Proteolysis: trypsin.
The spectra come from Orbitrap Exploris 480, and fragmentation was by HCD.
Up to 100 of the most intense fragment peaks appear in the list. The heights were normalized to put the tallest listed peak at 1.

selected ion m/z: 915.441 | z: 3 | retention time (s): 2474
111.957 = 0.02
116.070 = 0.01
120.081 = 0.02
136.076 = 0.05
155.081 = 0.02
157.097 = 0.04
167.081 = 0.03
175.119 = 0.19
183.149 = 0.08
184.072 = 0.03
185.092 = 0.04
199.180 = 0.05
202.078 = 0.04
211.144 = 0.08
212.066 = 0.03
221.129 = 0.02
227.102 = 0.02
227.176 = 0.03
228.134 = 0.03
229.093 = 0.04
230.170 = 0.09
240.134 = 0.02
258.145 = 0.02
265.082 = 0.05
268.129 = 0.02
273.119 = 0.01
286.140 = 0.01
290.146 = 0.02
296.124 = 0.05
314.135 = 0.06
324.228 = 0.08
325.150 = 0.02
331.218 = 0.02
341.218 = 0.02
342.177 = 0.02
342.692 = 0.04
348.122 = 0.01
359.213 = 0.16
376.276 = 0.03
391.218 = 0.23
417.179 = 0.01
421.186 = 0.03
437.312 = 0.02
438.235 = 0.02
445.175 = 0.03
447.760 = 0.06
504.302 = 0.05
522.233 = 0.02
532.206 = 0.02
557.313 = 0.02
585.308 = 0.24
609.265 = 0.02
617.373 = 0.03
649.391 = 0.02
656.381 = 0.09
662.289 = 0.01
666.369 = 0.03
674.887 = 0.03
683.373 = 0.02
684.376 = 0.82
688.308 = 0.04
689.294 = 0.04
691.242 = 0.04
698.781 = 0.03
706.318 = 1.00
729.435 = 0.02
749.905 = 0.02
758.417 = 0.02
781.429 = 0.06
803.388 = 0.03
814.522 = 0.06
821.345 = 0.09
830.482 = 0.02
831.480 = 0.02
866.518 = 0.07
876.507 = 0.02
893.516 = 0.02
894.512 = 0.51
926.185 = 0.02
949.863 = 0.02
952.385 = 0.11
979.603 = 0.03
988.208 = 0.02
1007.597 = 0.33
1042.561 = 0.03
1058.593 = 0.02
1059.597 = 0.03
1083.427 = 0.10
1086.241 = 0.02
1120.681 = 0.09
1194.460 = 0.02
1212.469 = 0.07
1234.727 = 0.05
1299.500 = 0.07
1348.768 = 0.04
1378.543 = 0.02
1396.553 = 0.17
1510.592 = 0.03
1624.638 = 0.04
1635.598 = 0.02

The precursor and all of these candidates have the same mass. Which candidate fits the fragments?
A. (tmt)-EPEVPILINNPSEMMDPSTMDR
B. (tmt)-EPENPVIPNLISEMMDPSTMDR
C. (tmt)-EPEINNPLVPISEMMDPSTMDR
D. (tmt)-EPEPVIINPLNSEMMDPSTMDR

Answer: A
The number of matched b and y ions is 24 for A, 13 for B, 13 for C and 16 for D.

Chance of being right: 99%
Peak annotations: y6+ 706.318; b4+ 684.376; b6+ 894.512; b7+ 1007.597; b3+ 585.308; y1+ 175.119; y12+ 1396.553; b1+ 359.213; y8+ 952.385; y9+ 1083.427; y7+ 821.345; a4+ 656.381; whole tag 230.170; b8+ 1120.681; PI internal 211.144; PIL internal 324.228; PI-CO internal 183.149; a6+ 866.518; y11+ 1299.500; y10+ 1212.469; b5+ 781.429; PSE internal 314.135; PSE-H2O internal 296.124; b9+ 1234.727; IL-CO internal 199.180; PS-CO internal 157.097; PS internal 185.092; b10+ 1348.768; NN internal 229.093; y6-H2O+ 688.308; y6-NH3+ 689.294; y14+ 1624.638; PSEMMD internal 691.242; IN internal 228.134; PS-H2O internal 167.081; a7+ 979.603; y13+ 1510.592; PSEM internal 445.175; b4-H2O+ 666.369; y3+ 421.186; IL internal 227.176; y12++ 698.781; a1+ 331.218; y2+ 290.146; y4+ 522.233; y10-H2O+ 1194.460; a3+ 557.313; y12-H2O+ 1378.543; PSTMD internal 532.206; y5+ 609.265; PEVPIL internal 649.391; LIN internal 341.218; INN internal 342.177; PST-H2O internal 268.129; PILI internal 437.312; b6-H2O+ 876.507; PE internal 227.102; PST internal 286.140; PSTM internal 417.179; y2-NH3+ 273.119; SEM internal 348.122